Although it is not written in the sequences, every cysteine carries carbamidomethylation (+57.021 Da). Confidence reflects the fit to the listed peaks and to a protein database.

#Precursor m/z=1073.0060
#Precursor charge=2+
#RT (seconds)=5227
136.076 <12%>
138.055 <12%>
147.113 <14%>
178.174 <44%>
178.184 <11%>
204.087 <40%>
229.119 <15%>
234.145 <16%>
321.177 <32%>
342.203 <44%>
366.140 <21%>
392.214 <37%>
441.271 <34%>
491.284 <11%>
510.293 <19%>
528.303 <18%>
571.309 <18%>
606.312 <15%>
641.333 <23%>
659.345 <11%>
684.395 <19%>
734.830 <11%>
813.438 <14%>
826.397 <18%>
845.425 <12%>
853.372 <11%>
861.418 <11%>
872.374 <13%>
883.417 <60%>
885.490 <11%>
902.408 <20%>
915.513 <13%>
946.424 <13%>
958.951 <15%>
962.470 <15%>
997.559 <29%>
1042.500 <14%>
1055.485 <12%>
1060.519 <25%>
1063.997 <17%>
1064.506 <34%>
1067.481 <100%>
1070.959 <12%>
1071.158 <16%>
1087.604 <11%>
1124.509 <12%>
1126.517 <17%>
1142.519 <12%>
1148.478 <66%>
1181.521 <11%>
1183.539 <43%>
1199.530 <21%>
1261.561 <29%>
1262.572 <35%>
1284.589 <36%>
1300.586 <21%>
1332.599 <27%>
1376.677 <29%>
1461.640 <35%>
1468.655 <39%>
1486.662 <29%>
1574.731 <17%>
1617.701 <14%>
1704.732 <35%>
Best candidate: DIIVSMW[+15.9949]TGGWGGYDVASSK, probability 0.65; alternatively DIIVSMWTGGW[+15.9949]GGYDVASSK, probability 0.35
Interpreted peaks for the leading candidate: 136.08 imm Y, 147.11 y1, 229.12 b2, 234.15 y2, 321.18 y3, 342.20 b3, 392.21 y4, 441.27 b4, 491.28 y5, 510.29 b5-18, 528.30 b5, 606.31 y6, 641.33 b6-18, 659.35 b6, 734.83 y14-18(2+), 826.40 y8, 861.42 b7, 883.42 y9, 902.41 y17(2+), 958.95 y18(2+), 962.47 b8, 1064.00 parent-18(2+), 1064.51 parent-18(2+) M+1, 1126.52 y11, 1183.54 y12, 1284.59 y13, 1468.66 y14-18, 1486.66 y14, 1617.70 y15, 1704.73 y16

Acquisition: The proteins were cleaved with trypsin. Instrument used: Orbitrap Fusion Lumos. Fragmentation used: HCD.